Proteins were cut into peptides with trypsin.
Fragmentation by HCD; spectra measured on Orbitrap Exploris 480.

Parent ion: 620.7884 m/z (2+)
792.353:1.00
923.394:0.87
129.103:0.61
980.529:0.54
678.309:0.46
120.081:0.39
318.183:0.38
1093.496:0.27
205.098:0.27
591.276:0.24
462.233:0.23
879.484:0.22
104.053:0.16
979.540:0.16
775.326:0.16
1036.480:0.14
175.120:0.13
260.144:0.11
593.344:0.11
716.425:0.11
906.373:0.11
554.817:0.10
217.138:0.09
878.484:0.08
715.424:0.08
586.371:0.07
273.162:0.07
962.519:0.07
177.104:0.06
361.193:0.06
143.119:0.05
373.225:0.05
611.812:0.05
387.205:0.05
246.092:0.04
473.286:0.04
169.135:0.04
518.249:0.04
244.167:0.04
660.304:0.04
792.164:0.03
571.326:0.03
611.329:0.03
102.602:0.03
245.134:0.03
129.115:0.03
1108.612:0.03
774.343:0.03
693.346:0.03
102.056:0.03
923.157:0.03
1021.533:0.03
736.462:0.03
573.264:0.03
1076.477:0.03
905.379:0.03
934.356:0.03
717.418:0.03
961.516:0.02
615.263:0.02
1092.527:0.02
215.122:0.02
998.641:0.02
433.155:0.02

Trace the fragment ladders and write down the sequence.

The precursor at m/z 620.7884, charge 2+, has a neutral mass of 1239.562 Da.

y series (read from the C-terminus; start 19.018, water plus a proton):
y1 175.120: +156.102 = R
y ion 462.233: +287.113 = a gap that could be T + W
y ion 591.276: +129.043 = E
y ion 678.309: +87.033 = S
y ion 792.353: +114.044 = N
y ion 923.394: +131.041 = M
y ion 1036.480: +113.086 = L/I
y ion 1093.496: +57.016 = G
Between the last y ion and the whole peptide (MH+): 147.07 = F

Beginning at a proton (1.007), read the b ions from the N-terminus:
b2 205.098: +204.091 = a gap that could be F + G
b3 318.183: +113.085 = L/I

Sequence with mass gaps: FGLMNSE<gap 287.113>R. Each L may be isoleucine.

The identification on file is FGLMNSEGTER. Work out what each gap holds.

GTE weighs 287.112, for the gap of 287.113.
Whole peptide: calculated 1239.555 Da, measured 1239.562.

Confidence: 99%
Peak identities:
175.12,y1
462.23,y4
591.28,y5
678.31,y6
792.35,y7
923.39,y8
1036.48,y9
1093.50,y10
205.10,b2
318.18,b3
387.21,y3-H2O
573.26,y5-H2O
660.30,y6-H2O
774.34,y7-H2O
775.33,y7-NH3
905.38,y8-H2O
906.37,y8-NH3
1076.48,y10-NH3
177.10,a2
217.14,LM-CO internal
245.13,LM internal
246.09,MN internal
102.06,immonium E
104.05,immonium M
120.08,immonium F
129.12,immonium R
Probable co-eluting peptide: MKTYELANLR (2+), giving b2 260.14, b3 361.19, y4 473.29, y5 586.37, y7 878.48